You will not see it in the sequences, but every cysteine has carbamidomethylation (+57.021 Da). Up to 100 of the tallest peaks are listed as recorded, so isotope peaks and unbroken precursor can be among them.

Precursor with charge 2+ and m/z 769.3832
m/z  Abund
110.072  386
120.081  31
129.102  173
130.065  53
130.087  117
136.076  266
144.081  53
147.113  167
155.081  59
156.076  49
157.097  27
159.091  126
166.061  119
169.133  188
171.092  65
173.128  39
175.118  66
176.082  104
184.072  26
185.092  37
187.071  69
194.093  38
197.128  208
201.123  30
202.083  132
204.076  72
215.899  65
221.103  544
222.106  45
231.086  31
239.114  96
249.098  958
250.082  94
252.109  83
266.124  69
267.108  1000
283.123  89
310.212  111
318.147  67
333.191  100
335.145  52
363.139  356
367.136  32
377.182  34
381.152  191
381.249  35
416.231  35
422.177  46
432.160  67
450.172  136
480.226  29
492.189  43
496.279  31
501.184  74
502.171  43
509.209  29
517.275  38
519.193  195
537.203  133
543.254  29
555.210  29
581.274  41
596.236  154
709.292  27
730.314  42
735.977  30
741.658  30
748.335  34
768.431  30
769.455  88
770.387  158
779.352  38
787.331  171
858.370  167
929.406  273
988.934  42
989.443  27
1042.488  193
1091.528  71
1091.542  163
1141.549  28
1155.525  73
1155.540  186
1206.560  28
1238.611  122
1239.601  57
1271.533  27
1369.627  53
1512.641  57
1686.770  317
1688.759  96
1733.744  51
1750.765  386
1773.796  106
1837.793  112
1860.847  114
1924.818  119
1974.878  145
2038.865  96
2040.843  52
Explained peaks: 175.12 y1, 187.07 b2, 496.28 b5, 730.31 y7, 787.33 y8, 858.37 y9, 929.41 y10, 1042.49 y11, 1141.55 y12, 1238.61 y13
Sequence: EGIPVIAAGGNS(fo)GPDR
Conf.: 35%
Observed mass: 1536.752 Da

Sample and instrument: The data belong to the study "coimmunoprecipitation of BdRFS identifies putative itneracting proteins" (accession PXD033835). The biological material was derived from Brachypodium distachyon. Experimental condition: material: leaf; health: healthy; extract: co-immunoprecipitation eluate, in-gel trypsin digest. Proteins were proteolysed with trypsin. These spectra were measured on Q Exactive HF. The software merged each recognised isotope cluster into one peak at charge 1.